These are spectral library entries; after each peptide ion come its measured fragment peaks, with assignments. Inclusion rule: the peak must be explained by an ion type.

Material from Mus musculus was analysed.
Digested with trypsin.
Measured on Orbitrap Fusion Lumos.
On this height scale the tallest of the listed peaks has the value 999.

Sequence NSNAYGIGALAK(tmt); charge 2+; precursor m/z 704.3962
<pre>
136.076(200) immonium Y
174.088(54) a2
184.072(50) b2-H2O
185.056(66) b2-NH3
202.083(404) b2
230.171(999) intact tag
242.150(58) int. IGA
273.120(65) int. SNA
298.115(48) b3-H2O
299.099(93) b3-NH3
316.126(166) b3
358.266(80) y1-H2O
370.137(48) b4-NH3
376.277(597) y1
387.163(201) b4
447.314(521) y2
560.398(242) y3
631.436(101) y4
688.457(576) y5
801.542(76) y6
858.562(270) y7
943.469(57) b10-H2O
1014.507(59) b11-H2O
1021.624(77) y8
</pre>
Reliability: high

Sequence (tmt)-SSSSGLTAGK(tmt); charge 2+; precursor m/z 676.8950
<pre>
230.171(999) intact tag
289.208(82) a1
317.203(93) b1
376.240(34) a2
376.277(394) y1
404.235(85) b2
433.298(141) y2
491.268(79) b3
504.336(135) y3
550.305(39) a4
578.299(59) b4
605.383(152) y4
635.321(154) b5
667.888(52) precursor-H2O++
718.469(35) y5
720.411(112) a6
748.406(126) b6
775.489(82) y6
849.453(142) b7
862.522(68) y7
902.478(30) b8-H2O
920.492(54) b8
949.554(34) y8
977.512(40) b9
1036.586(75) y9
</pre>
Reliability: high